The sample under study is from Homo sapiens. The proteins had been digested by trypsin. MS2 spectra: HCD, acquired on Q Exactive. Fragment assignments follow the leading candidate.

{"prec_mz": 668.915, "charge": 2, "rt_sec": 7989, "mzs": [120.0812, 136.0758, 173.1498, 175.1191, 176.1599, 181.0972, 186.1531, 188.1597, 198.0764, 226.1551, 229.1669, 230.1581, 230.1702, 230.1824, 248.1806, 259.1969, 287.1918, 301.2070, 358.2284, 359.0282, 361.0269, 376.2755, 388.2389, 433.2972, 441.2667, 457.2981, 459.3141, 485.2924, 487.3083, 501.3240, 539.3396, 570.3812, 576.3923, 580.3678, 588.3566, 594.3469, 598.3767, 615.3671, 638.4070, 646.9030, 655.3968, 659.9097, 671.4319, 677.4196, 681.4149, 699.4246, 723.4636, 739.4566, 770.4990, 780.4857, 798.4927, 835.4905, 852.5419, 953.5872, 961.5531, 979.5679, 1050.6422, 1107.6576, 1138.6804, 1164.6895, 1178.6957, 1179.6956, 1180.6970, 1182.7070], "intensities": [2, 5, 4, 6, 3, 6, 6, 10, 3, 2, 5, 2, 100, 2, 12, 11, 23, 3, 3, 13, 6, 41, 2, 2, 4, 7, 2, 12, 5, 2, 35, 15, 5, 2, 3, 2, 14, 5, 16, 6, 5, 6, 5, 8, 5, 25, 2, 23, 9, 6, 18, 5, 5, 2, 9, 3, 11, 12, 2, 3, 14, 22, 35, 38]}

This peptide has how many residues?
8 residues long.

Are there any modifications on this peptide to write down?
Yes, it carries a TMT 6/10/11-plex tag on the N-terminus and a TMT 6/10/11-plex tag on K8.

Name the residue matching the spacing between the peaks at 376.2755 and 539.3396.
A residue mass of 163.0633, that of tyrosine (Y), matches the observed gap of 163.0641.

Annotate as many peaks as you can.
y(1) +K(+229.16) 376.2755, y(2) +Y 539.3396, y(3) +V 638.4070, y(4) +T 739.4566, y(5) +L 852.5419, y(6) +T 953.5872, y(7) +P 1050.6422, b(1) +(+229.16)-G 287.1918, b(3) +PT 485.2924, b(4) +L 598.3767, b(5) +T 699.4246, b(6) +V 798.4927, b(7) +Y 961.5531, b(4)-H2O 580.3678, b(5)-H2O 681.4149, b(6)-H2O 780.4857, a(1) 259.1969, a(3) 457.2981, a(4) 570.3812, a(5) 671.4319, a(6) 770.4990, precursor-H2O++ 659.9097, imm(Y) 136.0758, intact tag 230.1702

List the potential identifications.
(+229.16)-GPTLTVYK(+229.16) - confident, 99%
Probably mixed in: (+229.16)-TGVQFTVK(+229.16)/2 at m/z 669.41, with b(2) 388.2389, b(3) 487.3083, y(3) 576.3923, b(4) 615.3671, y(4) 723.4636